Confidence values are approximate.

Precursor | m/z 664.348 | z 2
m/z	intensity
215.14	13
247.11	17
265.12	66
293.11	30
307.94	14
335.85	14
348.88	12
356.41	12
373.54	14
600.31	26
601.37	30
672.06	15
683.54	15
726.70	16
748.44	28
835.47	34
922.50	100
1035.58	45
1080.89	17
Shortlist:
#1 EYLSSFELALR: almost certain
Modifications: none
Calculated monoisotopic mass: 1326.6820 Da
Source protein: Probable pyruvoyl-dependent arginine decarboxylase (pdaD, Q8KEX0)
Position in protein: 19-29
Measured neutral mass: 1326.681 Da
Peak labels: a2 265.12, b2 293.11, y5 601.37, y6 748.44, y7 835.47, y8 922.50, y9 1035.58

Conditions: Taxon: Chlorobaculum tepidum TLS. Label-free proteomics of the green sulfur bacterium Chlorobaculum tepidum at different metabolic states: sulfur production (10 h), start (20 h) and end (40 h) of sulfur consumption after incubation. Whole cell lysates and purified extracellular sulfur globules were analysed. Sample details: material: extracellular sulfur globules; time: 20 hours post incubation. Peptides were generated by digestion with trypsin. How were the ions fragmented? By HCD.